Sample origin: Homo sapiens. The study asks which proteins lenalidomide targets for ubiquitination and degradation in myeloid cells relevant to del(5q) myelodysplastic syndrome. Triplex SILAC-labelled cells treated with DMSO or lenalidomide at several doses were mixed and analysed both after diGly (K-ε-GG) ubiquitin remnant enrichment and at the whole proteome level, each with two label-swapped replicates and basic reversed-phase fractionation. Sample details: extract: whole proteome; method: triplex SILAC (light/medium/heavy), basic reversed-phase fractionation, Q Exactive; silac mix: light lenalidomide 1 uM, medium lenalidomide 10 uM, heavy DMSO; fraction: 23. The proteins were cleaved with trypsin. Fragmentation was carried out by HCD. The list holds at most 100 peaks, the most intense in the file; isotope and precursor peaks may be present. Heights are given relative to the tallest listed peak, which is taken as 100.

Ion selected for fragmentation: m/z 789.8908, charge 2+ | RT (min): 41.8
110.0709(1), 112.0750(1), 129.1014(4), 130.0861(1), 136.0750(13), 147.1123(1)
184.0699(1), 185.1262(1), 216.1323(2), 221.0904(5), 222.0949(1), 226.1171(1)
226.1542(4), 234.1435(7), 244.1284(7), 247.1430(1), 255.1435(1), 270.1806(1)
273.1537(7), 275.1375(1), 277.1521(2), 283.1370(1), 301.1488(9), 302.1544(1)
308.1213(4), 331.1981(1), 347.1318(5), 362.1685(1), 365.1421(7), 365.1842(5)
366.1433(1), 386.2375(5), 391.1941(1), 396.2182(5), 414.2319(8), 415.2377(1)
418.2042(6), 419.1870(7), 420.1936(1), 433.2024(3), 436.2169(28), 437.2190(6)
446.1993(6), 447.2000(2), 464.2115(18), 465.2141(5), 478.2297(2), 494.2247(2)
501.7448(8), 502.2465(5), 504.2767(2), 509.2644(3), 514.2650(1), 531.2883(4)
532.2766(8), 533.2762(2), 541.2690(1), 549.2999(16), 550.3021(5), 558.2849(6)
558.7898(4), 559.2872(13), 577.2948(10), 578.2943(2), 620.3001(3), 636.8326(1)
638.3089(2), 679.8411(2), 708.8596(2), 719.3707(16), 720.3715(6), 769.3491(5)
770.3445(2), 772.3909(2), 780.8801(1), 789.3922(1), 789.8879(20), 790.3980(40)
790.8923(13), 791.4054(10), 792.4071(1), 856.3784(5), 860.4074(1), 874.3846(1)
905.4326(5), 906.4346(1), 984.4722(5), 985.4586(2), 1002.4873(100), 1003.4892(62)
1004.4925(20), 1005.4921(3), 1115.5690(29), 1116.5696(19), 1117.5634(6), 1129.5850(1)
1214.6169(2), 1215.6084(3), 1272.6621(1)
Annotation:
y1 +K	147.1123
y2 +S	234.1435
y3 +M	365.1842
y4 +E	494.2247
y6 +PK	719.3707
y8 +DA	905.4326
y9 +P	1002.4873
y9++	501.7448
y10 +L	1115.5690
y10++	558.2849
y13++ +SGV	679.8411
b2 +YG	221.0904
b3 +S	308.1213
b4 +G	365.1421
b5 +V	464.2115
b6 +L	577.2948
b9 +PDA	860.4074
y1-H2O	129.1014
y1-NH3	130.0861
y2-H2O	216.1323
y7-H2O	772.3909
y9-H2O	984.4722
y9-NH3	985.4586
b4-H2O	347.1318
b5-H2O	446.1993
b6-H2O	559.2872
a5	436.2169
a6	549.2999
precursor-H2O++	780.8801
precursor++	789.8879
SGV-H2O internal	226.1171
PK internal	226.1542
SGV internal	244.1284
GVL internal	270.1806
GSGV internal	301.1488
PDAPK internal	509.2644
PDAPKE internal	638.3089
immonium Y	136.0750
b2 isotope	222.0949
GSGV internal isotope	302.1544
b4 isotope	366.1433
a5 isotope	437.2190
b5-H2O isotope	447.2000
b5 isotope	465.2141
y9++ isotope	502.2465
a6 isotope	550.3021
y10++ isotope	558.7898
b6 isotope	578.2943
y6 isotope	720.3715
y8 isotope	906.4346
y9 isotope	1003.4892
y9 2nd isotope	1004.4925
y9 3rd isotope	1005.4921
y10 isotope	1116.5696
y10 2nd isotope	1117.5634
What it could be:
* YGSGVLPDAPKEMSK (confident)
Calculated monoisotopic mass: 1577.7759 Da
Mass error: -5.6 ppm
Explained intensity: 75%
Bonds covered: 11 of 14
Protein: RNA polymerase-associated protein RTF1 homolog (RTF1, Q92541)
Location: 624-638
Stretches of unproven order: Y1-G2, D8-A9, P10-K11